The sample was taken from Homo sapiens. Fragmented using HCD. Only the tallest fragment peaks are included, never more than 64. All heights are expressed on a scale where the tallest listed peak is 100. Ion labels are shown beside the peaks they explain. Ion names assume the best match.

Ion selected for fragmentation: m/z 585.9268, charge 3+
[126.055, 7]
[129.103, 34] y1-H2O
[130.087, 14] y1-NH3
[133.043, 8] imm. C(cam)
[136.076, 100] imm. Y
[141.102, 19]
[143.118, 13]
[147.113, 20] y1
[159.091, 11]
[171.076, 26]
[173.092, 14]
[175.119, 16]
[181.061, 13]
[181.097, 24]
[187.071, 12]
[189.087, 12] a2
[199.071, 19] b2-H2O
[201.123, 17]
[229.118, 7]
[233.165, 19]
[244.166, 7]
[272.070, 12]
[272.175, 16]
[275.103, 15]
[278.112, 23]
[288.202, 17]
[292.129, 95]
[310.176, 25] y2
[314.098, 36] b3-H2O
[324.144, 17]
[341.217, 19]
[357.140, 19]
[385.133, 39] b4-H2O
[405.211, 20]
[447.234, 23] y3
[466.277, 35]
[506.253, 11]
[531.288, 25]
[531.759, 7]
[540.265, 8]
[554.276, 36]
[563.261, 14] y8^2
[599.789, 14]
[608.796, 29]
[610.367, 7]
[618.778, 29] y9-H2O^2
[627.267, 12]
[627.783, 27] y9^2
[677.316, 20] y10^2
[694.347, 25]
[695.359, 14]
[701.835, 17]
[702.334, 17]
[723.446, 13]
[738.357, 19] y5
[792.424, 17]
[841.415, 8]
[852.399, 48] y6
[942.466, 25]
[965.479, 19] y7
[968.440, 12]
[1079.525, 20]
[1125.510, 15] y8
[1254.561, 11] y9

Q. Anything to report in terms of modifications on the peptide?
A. Yes. To report: carbamidomethylation on C7.

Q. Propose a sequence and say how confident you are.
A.
#1 ESDAVEC(cam)LNYQHYK: 0.99

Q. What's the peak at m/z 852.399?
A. The annotation at m/z 852.399 is y6, which stands for the last 6 residues (NYQHYK), charge 1+.

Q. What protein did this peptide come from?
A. Heterogeneous nuclear ribonucleoprotein K (HNRNPK, P61978), residues 126 to 139.

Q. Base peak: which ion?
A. You are looking at imm. Y at m/z 136.076, which corresponds to the immonium ion of tyrosine.

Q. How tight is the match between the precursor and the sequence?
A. m/z calculated: 585.9263. Resulting error: +0.9 ppm.